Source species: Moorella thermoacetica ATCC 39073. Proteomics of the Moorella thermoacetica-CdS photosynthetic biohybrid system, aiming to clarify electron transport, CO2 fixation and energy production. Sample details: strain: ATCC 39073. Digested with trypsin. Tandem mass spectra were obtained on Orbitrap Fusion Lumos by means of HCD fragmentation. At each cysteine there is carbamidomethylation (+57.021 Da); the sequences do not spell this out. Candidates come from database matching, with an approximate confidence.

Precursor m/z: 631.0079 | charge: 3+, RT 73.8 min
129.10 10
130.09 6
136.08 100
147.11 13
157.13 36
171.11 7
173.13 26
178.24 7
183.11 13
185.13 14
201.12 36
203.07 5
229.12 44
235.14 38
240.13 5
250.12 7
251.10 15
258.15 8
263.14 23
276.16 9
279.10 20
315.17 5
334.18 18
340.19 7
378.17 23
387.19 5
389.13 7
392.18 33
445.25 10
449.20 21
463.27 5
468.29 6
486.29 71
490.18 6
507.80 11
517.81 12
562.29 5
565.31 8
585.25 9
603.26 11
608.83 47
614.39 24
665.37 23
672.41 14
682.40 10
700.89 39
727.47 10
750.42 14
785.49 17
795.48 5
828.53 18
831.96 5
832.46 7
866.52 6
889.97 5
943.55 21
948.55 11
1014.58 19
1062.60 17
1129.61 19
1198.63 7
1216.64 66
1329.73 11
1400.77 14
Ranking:
  IDYVAISDADTLKPLEK: 99%
Chemical formula: C85H139N19O29 | Calculated monoisotopic mass: 1889.9986 Da | Error: +1.7 ppm | Share of listed intensity explained: 82% | Bonds covered: 14 of 16 | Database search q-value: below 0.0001 | Precursor neutral mass: 1890.002 Da
Identified fragments: imm. Y (136.08), y4 (486.29), y11 (1216.64), y11++ (608.83), b2 (229.12), y13++ (700.89), YV-CO internal (235.14), AI-CO internal (157.13), a2 (201.12), b3 (392.18), y5 (614.39), y12++ (665.37), YV internal (263.14), DYV internal (378.17), y8 (943.55), DYVA internal (449.20), DY internal (279.10), y10 (1129.61), y9 (1014.58), y7 (828.53), YVA internal (334.18), DY-CO internal (251.10), y14++ (750.42), y13 (1400.77), AI internal (185.13), y1 (147.11), y12 (1329.73), y9++ (507.80), y6 (727.47), y1-H2O (129.10), y2 (276.16), y10++ (565.31), y2-H2O (258.15), VA internal (171.11), SDAD internal (389.13), PLE internal (340.19), y15++ isotope (832.46), y11-H2O (1198.63), y1-NH3 (130.09), AISD internal (387.19), b5 (562.29), SD internal (203.07), y15++ (831.96)